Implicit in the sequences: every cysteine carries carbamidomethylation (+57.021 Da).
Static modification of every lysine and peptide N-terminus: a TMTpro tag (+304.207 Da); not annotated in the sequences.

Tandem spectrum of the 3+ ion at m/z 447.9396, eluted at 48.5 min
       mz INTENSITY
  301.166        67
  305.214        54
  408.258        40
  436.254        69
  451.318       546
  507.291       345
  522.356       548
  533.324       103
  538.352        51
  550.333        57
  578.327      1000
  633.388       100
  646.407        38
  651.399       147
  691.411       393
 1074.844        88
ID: MAALEAK
Reliability: confident, 99%
Could also be: -
Mods: only the fixed ones; Chemical formula: C47[13C]14H106N10[15N]4O16S; Theoretical neutral mass: 1340.7983 Da; Mass error: -1.0 ppm; Explained intensity: 90%; Bond coverage: 6 of 6; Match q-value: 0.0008; Taxon: Homo sapiens; Residues whose order the peaks leave open: none
Ion assignments: 578.327: b(3), 522.356: y(2), 451.318: y(1), 691.411: b(4), 507.291: b(2), 651.399: y(3), 633.388: y(3)-H2O, 436.254: b(1), 550.333: a(3), 305.214: cleaved tag, 408.258: a(1)

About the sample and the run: The material is from Homo sapiens. The sample: run type: fraction series; extract: whole proteome (no phospho-enrichment); tmt channels: vehicle (DMSO) or ALK inhibitor (AL1), monoculture or coculture with fibroblasts, 4 replicates each; fraction: 18. The digestion used trypsin. Data acquired on Q Exactive.